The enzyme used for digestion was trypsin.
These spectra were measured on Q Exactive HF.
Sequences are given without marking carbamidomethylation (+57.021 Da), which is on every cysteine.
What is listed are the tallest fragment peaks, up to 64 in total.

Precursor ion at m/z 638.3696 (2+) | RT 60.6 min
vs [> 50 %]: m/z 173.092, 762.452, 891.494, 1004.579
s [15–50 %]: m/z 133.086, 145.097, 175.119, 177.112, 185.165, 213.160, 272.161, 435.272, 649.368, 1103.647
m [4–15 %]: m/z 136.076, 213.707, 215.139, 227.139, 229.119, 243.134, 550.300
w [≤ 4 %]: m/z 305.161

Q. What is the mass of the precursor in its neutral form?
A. The expression (m/z − 1.00728) × 2 evaluates to 1274.725 Da.

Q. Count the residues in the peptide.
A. 11 amino acid residues.

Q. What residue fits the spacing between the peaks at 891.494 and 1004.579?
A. Observed 113.085, residue mass 113.084, matched to leucine or isoleucine (L/I).

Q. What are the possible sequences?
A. TAVLQ[+0.9840]IVDLFR
Conf.: confident, 99%
Lower-ranked matches: n/a

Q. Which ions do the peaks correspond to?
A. a2 145.097, b2 173.092, y1 175.119, internal-VL-CO 185.165, internal-VL 213.160, internal-LQ[+0.9840]-CO 215.139, internal-DL 229.119, internal-LQ[+0.9840] 243.134, b3 272.161, y2-NH3 305.161, y3 435.272, y4 550.300, y5 649.368, y6 762.452, y7 891.494, y8 1004.579, y9 1103.647

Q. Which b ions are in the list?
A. b2 and b3.